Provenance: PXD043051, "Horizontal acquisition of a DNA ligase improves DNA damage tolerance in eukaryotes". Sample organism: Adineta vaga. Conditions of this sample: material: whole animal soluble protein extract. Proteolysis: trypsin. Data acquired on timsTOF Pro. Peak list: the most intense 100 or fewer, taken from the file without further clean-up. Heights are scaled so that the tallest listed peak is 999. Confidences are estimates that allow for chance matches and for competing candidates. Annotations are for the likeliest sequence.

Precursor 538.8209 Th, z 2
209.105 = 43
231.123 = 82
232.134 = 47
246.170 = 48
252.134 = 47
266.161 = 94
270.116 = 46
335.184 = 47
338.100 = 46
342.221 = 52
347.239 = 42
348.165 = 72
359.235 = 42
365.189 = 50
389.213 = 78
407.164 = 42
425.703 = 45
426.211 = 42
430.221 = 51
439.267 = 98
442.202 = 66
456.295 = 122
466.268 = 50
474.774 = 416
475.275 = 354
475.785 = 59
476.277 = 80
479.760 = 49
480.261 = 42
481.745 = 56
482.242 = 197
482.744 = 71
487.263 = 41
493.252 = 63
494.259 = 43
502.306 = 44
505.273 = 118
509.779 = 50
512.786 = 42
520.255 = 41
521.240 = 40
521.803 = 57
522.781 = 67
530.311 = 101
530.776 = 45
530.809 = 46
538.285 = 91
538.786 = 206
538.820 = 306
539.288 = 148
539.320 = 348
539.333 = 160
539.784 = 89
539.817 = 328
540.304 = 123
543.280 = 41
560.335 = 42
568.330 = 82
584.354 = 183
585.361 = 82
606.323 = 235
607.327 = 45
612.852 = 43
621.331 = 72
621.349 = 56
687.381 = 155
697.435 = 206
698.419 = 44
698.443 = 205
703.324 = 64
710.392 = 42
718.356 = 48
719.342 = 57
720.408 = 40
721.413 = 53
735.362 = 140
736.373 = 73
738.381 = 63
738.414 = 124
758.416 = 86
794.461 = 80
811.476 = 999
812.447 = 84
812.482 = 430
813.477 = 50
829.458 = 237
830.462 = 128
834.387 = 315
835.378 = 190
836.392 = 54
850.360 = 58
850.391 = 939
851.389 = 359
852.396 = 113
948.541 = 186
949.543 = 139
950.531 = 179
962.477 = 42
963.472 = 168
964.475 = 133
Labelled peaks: 811.476 y7 | 812.482 y7 isotope | 474.774 y8 2+ | 475.275 y8 2+ isotope | 539.320 prec 2+ isotope | 539.817 prec 2+ 2nd isotope | 538.820 prec 2+ | 697.435 y6 | 948.541 y8 | 584.354 y5 | 949.543 y8 isotope | 456.295 y4 | 530.311 prec-NH3 2+ | 439.267 y4-NH3 | 266.161 b2 | 585.361 y5 isotope | 794.461 y7-NH3 | 493.252 int(HNLQ) | 621.349 b5 | 530.809 prec-NH3 2+ isotope | 494.259 int(HNLQ) isotope
Assignment: KHNLQPLAR - very high, 99%
Molecular formula: C47H81N17O12; Precursor error: +2.0 ppm; Protein: 3-ketoacyl-CoA thiolase, mitochondrial (BJG266_LOCUS447, A0A813PFG6); Protein positions: 272-280; Precursor neutral mass: 1075.627 Da; Order taken from the database: P6-R9
Likely interfering peptide: IIDETSKDR [z=2] - 505.273 y4 | 606.323 y5 | 735.362 y6 | 850.391 y7 | 963.472 y8